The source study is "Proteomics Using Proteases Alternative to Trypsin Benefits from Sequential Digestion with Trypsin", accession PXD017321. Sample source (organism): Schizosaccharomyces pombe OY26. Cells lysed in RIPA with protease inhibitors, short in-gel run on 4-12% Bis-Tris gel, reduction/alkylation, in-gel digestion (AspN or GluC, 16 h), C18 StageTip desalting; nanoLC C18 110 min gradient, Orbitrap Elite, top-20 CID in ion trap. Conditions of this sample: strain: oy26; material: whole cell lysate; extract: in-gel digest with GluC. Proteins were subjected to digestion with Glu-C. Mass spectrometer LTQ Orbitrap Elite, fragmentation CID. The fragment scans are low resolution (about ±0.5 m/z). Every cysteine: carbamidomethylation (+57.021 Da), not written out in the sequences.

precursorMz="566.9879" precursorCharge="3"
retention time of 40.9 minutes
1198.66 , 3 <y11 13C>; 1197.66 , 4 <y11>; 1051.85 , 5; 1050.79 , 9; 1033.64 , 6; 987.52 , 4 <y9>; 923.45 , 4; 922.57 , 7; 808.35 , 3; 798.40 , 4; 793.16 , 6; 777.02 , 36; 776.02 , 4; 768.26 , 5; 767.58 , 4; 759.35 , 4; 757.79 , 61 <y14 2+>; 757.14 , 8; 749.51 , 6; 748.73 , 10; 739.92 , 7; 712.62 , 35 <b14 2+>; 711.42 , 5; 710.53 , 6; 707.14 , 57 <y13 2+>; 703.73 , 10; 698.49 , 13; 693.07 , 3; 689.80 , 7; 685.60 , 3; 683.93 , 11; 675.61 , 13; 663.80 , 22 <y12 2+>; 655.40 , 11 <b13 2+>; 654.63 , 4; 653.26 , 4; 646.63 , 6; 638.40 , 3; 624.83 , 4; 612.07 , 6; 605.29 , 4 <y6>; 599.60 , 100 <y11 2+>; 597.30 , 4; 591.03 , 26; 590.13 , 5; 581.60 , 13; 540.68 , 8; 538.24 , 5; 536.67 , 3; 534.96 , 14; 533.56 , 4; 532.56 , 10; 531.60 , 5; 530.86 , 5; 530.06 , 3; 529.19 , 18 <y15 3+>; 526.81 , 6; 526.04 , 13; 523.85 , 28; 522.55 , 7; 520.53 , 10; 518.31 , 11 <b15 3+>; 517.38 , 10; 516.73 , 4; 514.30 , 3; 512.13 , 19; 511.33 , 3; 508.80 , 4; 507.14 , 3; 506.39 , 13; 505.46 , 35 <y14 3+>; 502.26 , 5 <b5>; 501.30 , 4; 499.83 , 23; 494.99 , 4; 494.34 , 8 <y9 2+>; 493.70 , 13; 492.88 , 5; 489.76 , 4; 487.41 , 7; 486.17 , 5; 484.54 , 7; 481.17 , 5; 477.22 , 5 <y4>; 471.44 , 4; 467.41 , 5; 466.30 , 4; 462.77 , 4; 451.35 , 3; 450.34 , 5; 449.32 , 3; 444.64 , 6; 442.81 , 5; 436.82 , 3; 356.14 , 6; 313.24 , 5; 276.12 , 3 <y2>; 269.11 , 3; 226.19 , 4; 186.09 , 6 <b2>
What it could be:
1. NATSKPILIRGASNKE 0.99
Monoisotopic mass: 1697.9424 Da; Mass error: -0.3 ppm; Matched intensity: 40%; Bond coverage: 11 of 15; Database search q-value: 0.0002; Stretches of unproven order: P6-I7, L8-R10, G11-A12